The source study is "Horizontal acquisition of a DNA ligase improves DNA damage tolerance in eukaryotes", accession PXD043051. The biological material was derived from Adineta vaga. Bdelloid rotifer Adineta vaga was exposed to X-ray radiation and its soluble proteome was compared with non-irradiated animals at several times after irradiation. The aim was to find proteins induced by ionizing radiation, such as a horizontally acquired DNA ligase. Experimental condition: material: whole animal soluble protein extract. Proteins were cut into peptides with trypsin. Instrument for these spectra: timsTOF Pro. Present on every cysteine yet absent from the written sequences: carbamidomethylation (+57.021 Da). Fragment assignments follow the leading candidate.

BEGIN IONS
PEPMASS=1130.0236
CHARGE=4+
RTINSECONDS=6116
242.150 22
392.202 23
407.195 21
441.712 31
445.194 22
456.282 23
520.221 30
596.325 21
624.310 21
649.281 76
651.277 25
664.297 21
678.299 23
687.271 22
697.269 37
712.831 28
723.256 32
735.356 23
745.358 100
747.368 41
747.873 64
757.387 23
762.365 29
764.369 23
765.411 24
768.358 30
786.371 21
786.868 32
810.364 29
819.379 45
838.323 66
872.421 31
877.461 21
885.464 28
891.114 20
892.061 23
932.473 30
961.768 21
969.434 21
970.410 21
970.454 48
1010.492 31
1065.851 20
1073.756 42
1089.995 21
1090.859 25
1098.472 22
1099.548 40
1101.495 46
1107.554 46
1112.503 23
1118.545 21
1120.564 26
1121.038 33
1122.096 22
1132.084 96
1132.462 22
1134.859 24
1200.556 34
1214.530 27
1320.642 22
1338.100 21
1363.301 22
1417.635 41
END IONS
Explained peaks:
- 745.358: y(6)
- 441.712: y(7)(2+)
- 872.421: y(15)(2+)
- 697.269: b(6)
- 810.364: b(7)
- 712.831: b(12)(2+)
- 786.371: b(13)(2+)
- 786.868: b(13)(2+) iso1
Peptide matches:
1. ACEQAHLWSELVFLYDKYEEFDNAILTMMSHPSEAWR | 60%
Measured neutral mass: 4516.065 Da